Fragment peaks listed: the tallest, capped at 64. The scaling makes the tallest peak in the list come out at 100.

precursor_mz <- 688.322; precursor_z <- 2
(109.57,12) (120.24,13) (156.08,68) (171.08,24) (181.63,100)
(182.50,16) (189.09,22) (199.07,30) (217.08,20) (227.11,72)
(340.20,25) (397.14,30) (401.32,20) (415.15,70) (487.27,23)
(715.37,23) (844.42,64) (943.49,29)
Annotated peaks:
- 156.08: y1+
- 189.09: a2+
- 199.07: b2-H2O+
- 217.08: b2+
- 227.11: y2+
- 340.20: y3+
- 415.15: b4-H2O+
- 487.27: y4+
- 715.37: y6+
- 844.42: y7+
- 943.49: y8+
Potential peptides:
  ESTDVEDLFIAH	99%
Mods: none | Formula: C60H90N14O23 | Calculated monoisotopic mass: 1374.6303 Da | Explained intensity: 67% | Bond coverage: 8 of 11 | Observed mass: 1374.629 Da | Residues the ladder does not order: E1-S2, T3-D4, D7-L8

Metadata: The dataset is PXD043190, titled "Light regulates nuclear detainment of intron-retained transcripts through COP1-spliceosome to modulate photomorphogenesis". organism=Arabidopsis thaliana. Sample conditions: genotype: DCS1 overexpression (YFP tag); treatment: immunoprecipitation bait DCS1 (YFP tag). Enzyme: trypsin. The instrument was Orbitrap Fusion, and the fragmentation method was HCD.